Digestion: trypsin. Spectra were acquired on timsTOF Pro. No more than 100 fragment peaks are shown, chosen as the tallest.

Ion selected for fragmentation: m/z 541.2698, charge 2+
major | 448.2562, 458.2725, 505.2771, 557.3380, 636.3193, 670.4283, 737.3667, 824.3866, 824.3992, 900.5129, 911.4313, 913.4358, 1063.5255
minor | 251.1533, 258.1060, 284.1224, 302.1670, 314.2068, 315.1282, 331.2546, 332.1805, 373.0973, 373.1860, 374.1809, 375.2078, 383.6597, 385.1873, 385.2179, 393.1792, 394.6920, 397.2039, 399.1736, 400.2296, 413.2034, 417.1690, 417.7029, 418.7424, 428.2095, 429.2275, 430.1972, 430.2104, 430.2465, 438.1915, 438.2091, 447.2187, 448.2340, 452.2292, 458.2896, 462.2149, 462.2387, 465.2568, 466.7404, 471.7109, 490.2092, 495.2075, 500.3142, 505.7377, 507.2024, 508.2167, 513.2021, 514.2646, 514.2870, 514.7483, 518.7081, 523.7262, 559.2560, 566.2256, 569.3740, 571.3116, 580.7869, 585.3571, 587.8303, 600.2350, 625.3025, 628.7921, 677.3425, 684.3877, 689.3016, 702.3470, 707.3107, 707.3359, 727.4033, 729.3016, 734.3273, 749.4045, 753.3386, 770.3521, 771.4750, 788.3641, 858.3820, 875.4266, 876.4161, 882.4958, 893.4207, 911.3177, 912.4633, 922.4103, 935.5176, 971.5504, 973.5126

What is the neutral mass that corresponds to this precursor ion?
Neutral mass = 2 × (m/z − 1.00728) = 1080.525 Da.

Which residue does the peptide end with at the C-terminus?
Lysine [K].

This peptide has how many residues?
It has 11 residues.

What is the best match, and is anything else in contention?
- GLSSTMGPGFK	99%

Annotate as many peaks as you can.
505.2771 y5 | 911.4313 y9 | 636.3193 y6 | 737.3667 y7 | 448.2562 y4 | 824.3992 y8 | 893.4207 y9-H2O | 788.3641 b9 | 447.2187 y9-H2O++ | 559.2560 b6-H2O | 770.3521 b9-H2O | 430.2465 y4-H2O

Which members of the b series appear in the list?
b9.

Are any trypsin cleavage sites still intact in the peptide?
No, none.

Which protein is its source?
Large ribosomal subunit protein uL1 (rplA, B8H0P3), residues 211 to 221.